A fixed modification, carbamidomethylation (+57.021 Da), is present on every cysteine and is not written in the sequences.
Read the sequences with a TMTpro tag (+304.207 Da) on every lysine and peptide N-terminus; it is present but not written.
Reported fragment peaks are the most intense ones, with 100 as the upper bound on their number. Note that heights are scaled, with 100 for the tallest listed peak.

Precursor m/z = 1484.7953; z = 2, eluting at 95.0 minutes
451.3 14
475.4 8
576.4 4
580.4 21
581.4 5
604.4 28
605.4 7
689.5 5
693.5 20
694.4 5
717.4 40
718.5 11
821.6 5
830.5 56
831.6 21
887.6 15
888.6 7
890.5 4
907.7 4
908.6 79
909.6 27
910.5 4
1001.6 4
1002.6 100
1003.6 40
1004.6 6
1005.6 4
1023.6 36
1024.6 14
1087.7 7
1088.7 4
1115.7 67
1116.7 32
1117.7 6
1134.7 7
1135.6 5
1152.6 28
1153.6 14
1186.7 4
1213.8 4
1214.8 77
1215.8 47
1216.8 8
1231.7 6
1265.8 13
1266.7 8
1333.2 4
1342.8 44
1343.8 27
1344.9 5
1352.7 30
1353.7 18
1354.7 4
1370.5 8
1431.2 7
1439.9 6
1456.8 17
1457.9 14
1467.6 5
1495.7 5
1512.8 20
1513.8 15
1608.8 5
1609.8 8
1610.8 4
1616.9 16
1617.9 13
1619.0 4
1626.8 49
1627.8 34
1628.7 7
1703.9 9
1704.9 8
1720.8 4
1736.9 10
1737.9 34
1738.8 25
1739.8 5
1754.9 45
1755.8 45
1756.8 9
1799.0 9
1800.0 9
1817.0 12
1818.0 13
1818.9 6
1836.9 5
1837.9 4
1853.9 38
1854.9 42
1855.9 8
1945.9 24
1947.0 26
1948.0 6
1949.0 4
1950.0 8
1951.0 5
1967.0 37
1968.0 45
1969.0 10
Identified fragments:
y1+ +K: 451.3
y2+ +E: 580.4
y3+ +I: 693.5
y4+ +Q: 821.6
y5+ +S: 908.6
y6+ +D: 1023.6
y7+ +E: 1152.6
y8+ +L: 1265.8
y9+ +S: 1352.7
y10+ +C: 1512.8
y11+ +N: 1626.8
y12+ +Q: 1754.9
y13+ +V: 1853.9
y14+ +I: 1967.0
b2+ +AV: 475.4
b3+ +E: 604.4
b4+ +L: 717.4
b5+ +L: 830.5
b6+ +G: 887.6
b7+ +D: 1002.6
b8+ +I: 1115.7
b9+ +V: 1214.8
b10+ +Q: 1342.8
b11+ +N: 1456.8
b12+ +C: 1616.9
b13+ +S: 1703.9
b14+ +L: 1817.0
b15+ +E: 1945.9
y5-H2O+: 890.5
y7-H2O+: 1134.7
y10-NH3+: 1495.7
y11-H2O+: 1608.8
y11-NH3+: 1609.8
y12-H2O+: 1736.9
y12-NH3+: 1737.9
y13-NH3+: 1836.9
y14-NH3+: 1950.0
b11-NH3+: 1439.9
b14-H2O+: 1799.0
a3+: 576.4
a4+: 689.5
a8+: 1087.7
a9+: 1186.7
y2+ iso1: 581.4
b3+ iso1: 605.4
y3+ iso1: 694.4
b4+ iso1: 718.5
b5+ iso1: 831.6
b6+ iso1: 888.6
y5+ iso1: 909.6
b7+ iso1: 1003.6
y6+ iso1: 1024.6
b8+ iso1: 1116.7
y7+ iso1: 1153.6
b9+ iso1: 1215.8
y8+ iso1: 1266.7
b10+ iso1: 1343.8
y9+ iso1: 1353.7
b11+ iso1: 1457.9
y10+ iso1: 1513.8
y11-NH3+ iso1: 1610.8
b12+ iso1: 1617.9
y11+ iso1: 1627.8
b13+ iso1: 1704.9
y12-NH3+ iso1: 1738.8
y12+ iso1: 1755.8
b14-H2O+ iso1: 1800.0
b14+ iso1: 1818.0
y13-NH3+ iso1: 1837.9
y13+ iso1: 1854.9
b15+ iso1: 1947.0
y14-NH3+ iso1: 1951.0
y14+ iso1: 1968.0
Peptide: AVELLGDIVQNCSLEDSQIEK, high, 99%
Chemical formula: C115[13C]14H216N28[15N]4O44S | Monoisotopic mass: 2967.5720 Da | Matched intensity: 92% | Bonds covered: 19 of 20 | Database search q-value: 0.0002 | Protein match: Cytochrome b-c1 complex subunit 1, mitochondrial (UQCRC1, P31930) | Taxon: Homo sapiens | Neutral mass: 2967.576 Da

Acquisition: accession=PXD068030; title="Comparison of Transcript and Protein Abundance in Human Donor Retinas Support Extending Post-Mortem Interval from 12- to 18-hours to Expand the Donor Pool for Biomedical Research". The sample material stems from Homo sapiens. Conditions of this sample: material: retina (macular punch inferior to fovea); mixed in multiplex: post-mortem interval 12 h and 18 h, 7 donors; fraction: high pH fraction 27% acetonitrile. Proteins were cut into peptides with trypsin. Instrument: Orbitrap Eclipse; fragmentation: CID. Fragments were measured at unit resolution, so match them within 0.5 m/z.